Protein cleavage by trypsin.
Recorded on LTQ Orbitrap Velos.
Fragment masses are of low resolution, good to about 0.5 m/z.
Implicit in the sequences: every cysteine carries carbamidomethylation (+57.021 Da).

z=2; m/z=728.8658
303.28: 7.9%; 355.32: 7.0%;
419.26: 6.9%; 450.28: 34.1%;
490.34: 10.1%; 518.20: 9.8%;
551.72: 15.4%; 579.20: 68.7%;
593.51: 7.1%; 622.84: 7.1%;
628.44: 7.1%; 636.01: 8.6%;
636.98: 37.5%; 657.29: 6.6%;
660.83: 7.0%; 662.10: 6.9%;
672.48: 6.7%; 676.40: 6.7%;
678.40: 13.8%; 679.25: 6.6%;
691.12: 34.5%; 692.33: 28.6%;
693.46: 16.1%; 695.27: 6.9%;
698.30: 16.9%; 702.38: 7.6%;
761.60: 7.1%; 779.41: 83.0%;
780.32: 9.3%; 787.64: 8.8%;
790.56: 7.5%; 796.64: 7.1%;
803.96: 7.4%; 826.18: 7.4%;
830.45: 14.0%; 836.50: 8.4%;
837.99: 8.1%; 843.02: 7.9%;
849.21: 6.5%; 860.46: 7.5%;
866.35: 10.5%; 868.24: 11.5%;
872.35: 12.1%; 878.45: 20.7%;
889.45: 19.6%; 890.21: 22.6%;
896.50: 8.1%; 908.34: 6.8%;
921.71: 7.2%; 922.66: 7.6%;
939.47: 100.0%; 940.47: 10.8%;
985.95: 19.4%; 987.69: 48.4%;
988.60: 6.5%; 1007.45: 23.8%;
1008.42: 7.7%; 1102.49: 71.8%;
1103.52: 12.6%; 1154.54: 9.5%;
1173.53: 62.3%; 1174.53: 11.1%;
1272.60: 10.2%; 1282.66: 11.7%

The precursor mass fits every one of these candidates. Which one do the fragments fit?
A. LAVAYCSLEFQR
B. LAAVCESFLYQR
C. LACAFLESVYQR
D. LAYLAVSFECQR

Choice A (LAVAYCSLEFQR).

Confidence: secure
Labelled peaks: 303.28 (y2), 355.32 (b4), 450.28 (y3), 490.34 (a5), 518.20 (b5), 551.72 (y8(2+)), 579.20 (y4), 636.98 (y10(2+)), 672.48 (y11(2+)), 678.40 (b6), 679.25 (b6 isotope), 692.33 (y5), 693.46 (y5 isotope), 779.41 (y6), 780.32 (y6 isotope), 860.46 (b8-18), 878.45 (b8), 939.47 (y7), 940.47 (y7 isotope), 1007.45 (b9), 1008.42 (b9 isotope), 1102.49 (y8), 1103.52 (y8 isotope), 1154.54 (b10), 1173.53 (y9), 1174.53 (y9 isotope), 1272.60 (y10), 1282.66 (b11)